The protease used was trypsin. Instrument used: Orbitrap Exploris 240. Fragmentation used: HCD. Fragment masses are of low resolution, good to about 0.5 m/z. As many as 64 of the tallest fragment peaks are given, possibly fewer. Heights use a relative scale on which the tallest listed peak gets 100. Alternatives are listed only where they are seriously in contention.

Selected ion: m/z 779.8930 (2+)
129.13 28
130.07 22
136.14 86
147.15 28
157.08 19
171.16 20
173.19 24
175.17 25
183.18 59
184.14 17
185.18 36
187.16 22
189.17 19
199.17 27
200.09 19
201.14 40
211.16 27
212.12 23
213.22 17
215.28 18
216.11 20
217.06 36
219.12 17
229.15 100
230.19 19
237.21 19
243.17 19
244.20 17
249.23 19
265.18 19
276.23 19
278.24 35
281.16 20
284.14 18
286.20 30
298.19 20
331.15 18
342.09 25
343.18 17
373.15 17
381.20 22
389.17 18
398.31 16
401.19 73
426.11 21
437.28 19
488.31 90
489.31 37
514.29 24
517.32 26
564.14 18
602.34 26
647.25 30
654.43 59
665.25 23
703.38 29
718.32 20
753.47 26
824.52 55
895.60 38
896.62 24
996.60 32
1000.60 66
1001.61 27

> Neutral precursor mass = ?
First m/z − 1.00728, then × 2: 1557.771 Da.

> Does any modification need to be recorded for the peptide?
None to report.

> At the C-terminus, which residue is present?
Lysine [K].

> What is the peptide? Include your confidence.
IDTDNPSITNPLMK
Estimated probability: 0.99

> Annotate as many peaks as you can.
y1 +K = 147.15, y2 +M = 278.24, y4 +PL = 488.31, y5 +N = 602.34, y6 +T = 703.38, y9 +PSI = 1000.60, b2 +ID = 229.15, y1-H2O = 129.13, b2-H2O = 211.16, a2 = 201.14, y4 isotope = 489.31, y9 isotope = 1001.61

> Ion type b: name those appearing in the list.
b2.

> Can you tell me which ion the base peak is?
At m/z 229.15 the ion is b2, which denotes the first 2 residues (ID), charge 1+.

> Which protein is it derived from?
TEP1-F (LOC408926, A0A7M7GV35), residues 1605 to 1618.